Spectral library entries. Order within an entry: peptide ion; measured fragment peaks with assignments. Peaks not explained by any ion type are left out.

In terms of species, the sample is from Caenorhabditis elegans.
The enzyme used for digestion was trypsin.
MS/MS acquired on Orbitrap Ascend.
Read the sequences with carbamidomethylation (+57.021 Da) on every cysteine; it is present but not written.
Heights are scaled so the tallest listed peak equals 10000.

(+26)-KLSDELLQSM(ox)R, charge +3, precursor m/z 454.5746
BEGIN PEAKS
101.071: 880 [imm(Q)]
102.055: 364 [imm(E)]
127.123: 253 [a1]
155.118: 507 [b1]
158.092: 255 [y1-NH3]
173.128: 199 [internal-LS-CO]
175.119: 1078 [y1]
183.113: 197 [internal-LS-H2O]
199.180: 239 [internal-LL-CO]
201.123: 302 [internal-LS]
205.097: 315 [y3++]
227.175: 167 [internal-LL]
242.150: 459 [internal-LQ]
258.157: 246 [y2-CH4SO]
260.121: 778 [y4-H2O++]
268.202: 264 [b2]
269.126: 397 [y4++]
316.662: 152 [y5-H2O++]
317.155: 185 [y5-NH3++]
322.154: 382 [y2]
325.668: 650 [y5++]
332.109: 236 [internal-SDE]
345.188: 2585 [y3-CH4SO]
355.234: 296 [b3]
409.186: 4604 [y3]
445.192: 214 [internal-LSDE]
452.253: 255 [b4-H2O]
470.261: 1202 [b4]
473.247: 5923 [y4-CH4SO]
519.234: 932 [y4-H2O]
520.218: 1458 [y4-NH3]
537.245: 9453 [y4]
571.309: 489 [a5]
581.292: 975 [b5-H2O]
582.280: 782 [b5-NH3]
586.331: 1847 [y5-CH4SO]
599.304: 5591 [b5]
632.318: 497 [y5-H2O]
633.301: 348 [y5-NH3]
650.329: 2581 [y5]
684.392: 1908 [a6]
694.379: 856 [b6-H2O]
712.387: 10000 [b6]
797.475: 229 [a7]
807.463: 193 [b7-H2O]
825.472: 1549 [b7]
END PEAKS
Estimated confidence: 90%

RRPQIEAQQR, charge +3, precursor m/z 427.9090
BEGIN PEAKS
101.071: 2193 [imm(Q)]
102.055: 1815 [imm(E)]
157.109: 2317 [b2++]
158.093: 3120 [y1-NH3]
175.119: 10000 [y1]
261.153: 3115 [b4-NH3++]
296.182: 1918 [b2-NH3]
390.726: 5376 [b6++]
393.232: 1260 [b3-NH3]
410.262: 3284 [b3]
421.902: 1745 [p-H2O+++]
422.235: 8481 [p-NH3+++]
426.245: 4700 [b7++]
431.237: 1399 [y3]
481.766: 1713 [b8-NH3++]
485.254: 2111 [y8++]
490.276: 4885 [b8++]
502.273: 9143 [y4]
521.295: 5307 [b4-NH3]
545.790: 1449 [b9-NH3++]
546.288: 1753 [b9-NH3++ 13C]
554.304: 4108 [b9++]
554.804: 4551 [y9-NH3++]
563.311: 5425 [y9++]
613.306: 2730 [y5-H2O]
631.316: 6230 [y5]
634.380: 2186 [b5-NH3]
744.398: 2389 [y6]
969.514: 2197 [y8]
END PEAKS
Estimated confidence: 99%